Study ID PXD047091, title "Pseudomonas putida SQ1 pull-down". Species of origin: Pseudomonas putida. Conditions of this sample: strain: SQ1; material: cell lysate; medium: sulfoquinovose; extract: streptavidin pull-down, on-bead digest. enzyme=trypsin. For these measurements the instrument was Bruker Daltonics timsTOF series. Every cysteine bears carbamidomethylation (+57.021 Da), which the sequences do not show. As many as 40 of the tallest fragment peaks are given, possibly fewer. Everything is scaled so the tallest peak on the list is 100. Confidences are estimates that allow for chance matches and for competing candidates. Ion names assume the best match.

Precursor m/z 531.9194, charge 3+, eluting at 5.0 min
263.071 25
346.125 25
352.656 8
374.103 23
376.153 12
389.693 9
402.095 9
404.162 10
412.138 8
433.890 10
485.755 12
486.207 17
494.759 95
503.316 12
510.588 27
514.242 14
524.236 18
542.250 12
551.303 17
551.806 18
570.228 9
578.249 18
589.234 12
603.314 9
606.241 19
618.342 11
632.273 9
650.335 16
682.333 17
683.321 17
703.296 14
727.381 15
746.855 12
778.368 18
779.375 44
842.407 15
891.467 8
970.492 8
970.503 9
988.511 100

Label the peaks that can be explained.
[(503.316, "y4"), (618.342, "y5"), (778.368, "y6"), (389.693, "y6^2"), (891.467, "y7"), (988.511, "y8"), (494.759, "y8^2"), (551.303, "y9^2"), (682.333, "y11^2"), (746.855, "y12^2"), (346.125, "b3"), (606.241, "b5"), (703.296, "b6"), (970.503, "y8-H2O"), (485.755, "y8-H2O^2"), (650.335, "y11-CH4SO^2"), (578.249, "a5"), (510.588, "precursor-CH4SO^3"), (263.071, "internal-DM(+15.99)"), (376.153, "internal-DM(+15.99)L"), (404.162, "internal-CDK"), (727.381, "internal-PICDKL"), (551.806, "y9^2 M+1")]

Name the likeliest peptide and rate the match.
{"TEDM(+15.99)LPICDKLDK": 0.99}